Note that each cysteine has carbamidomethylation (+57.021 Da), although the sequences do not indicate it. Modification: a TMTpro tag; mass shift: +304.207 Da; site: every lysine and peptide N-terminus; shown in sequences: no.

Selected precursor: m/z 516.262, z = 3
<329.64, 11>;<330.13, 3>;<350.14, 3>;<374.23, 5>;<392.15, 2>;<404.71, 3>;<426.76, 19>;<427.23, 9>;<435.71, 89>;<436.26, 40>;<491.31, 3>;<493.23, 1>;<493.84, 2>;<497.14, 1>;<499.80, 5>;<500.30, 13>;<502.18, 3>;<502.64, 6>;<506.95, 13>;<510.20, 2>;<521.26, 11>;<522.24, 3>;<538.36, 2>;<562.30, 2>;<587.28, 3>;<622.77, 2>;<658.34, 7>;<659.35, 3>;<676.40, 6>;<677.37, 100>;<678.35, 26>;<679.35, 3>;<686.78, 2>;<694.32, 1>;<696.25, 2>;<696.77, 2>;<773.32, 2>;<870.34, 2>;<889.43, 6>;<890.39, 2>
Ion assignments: y3 +AQR = 374.23 | y4 +F = 521.26 | y5 +H = 658.34 | y5++ = 329.64 | y7 +PD = 870.34 | y7++ = 435.71 | b1 +W = 491.31 | b2 +A = 562.30 | b3 +D = 677.37 | b5 +PD = 889.43 | b7++ +HF = 587.28 | y7-H2O++ = 426.76 | y4 M+1 = 522.24 | b3 M+1 = 678.35 | b5 M+1 = 890.39
Match: WADPDHFAQR
Match confidence: secure, 99%
Competing matches: none found
Modifications: only the fixed ones
Chemical formula: C64[13C]7H100N18[15N]2O19
Calculated mass: 1545.7649 Da
Intensity explained: 69%
Cleavages seen: 6 of 9
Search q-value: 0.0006
Protein match: Exostosin-1 (EXT1, F7F8Y3)
Protein positions: 692-701
Observed mass: 1545.764 Da

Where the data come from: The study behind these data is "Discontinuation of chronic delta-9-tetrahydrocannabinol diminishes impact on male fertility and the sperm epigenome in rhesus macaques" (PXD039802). Taxon: Macaca mulatta. Recorded for this sample: run type: fraction series; material: seminal fluid; mixed conditions: pre-THC, moderate THC, heavy THC and post-discontinuation samples plus pooled reference. For digestion, trypsin was used. Instrument = Orbitrap Fusion. MS2 resolution: low (0.5 m/z tolerance).